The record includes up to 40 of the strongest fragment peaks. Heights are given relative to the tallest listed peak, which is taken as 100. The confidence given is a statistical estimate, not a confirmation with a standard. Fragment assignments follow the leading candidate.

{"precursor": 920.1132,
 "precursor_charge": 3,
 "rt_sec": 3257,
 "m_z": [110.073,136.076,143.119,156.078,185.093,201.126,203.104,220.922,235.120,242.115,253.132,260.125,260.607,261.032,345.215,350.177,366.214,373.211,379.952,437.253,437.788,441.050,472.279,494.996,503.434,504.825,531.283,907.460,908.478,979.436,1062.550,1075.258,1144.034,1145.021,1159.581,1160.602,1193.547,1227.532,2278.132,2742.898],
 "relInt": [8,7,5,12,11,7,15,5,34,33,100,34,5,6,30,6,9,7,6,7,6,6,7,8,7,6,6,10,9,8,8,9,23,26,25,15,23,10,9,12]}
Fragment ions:
ion	m/z
y2	253.13
y2-H2O	235.12
b3	260.13
b3-H2O	242.12
a4	345.22
y10	1159.58
y21++	1144.03
b2	203.10
y1	156.08
b2-H2O	185.09
y3	366.21
y9	1062.55
H immonium	110.07
Y immonium	136.08
b5	472.28
b4	373.21
y4	437.25
VT internal	201.13
Best hit: TTGIVM[Oxidation]DSGDGVTHIVPIYEGYALPH [90%]
Mods: oxidation on M6 | Molecular formula: C123H188N30O40S | Calculated monoisotopic mass: 2757.3320 Da | Mass error: -5.1 ppm | Source protein: Beta-actin-like protein 2 (ACTBL2, Q562R1) | Residues: 149-174 | Species: Homo sapiens | Residues whose order the peaks leave open: M6-V16, I18-Y22

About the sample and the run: The sample originates from Homo sapiens. The technique used to fragment the peptides was HCD.